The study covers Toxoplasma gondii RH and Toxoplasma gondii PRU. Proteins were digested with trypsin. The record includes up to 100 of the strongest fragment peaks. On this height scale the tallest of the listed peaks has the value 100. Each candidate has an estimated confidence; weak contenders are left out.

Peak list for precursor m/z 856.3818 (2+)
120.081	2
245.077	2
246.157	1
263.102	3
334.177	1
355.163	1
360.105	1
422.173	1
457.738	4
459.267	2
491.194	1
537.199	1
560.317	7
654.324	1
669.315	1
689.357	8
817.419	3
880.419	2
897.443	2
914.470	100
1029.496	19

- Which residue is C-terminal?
  That is arginine (R).

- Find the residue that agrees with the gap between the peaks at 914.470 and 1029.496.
  Between the peaks lies a gap of 115.026, matching aspartate (D), for which the residue mass is 115.027.

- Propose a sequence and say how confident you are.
  QYFDEDPQETNVAR
Assignment confidence: 99%
Other contenders: -

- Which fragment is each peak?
  914.47 = y8, 1029.50 = y9, 689.36 = y6, 560.32 = y5, 457.74 = y8^2, 817.42 = y7, 263.10 = FD internal, 120.08 = F immonium, 245.08 = DE internal, 897.44 = y8-NH3, 459.27 = y4, 422.17 = b3-NH3, 246.16 = y2, 537.20 = b4-NH3, 360.11 = DED internal, 355.16 = PQE internal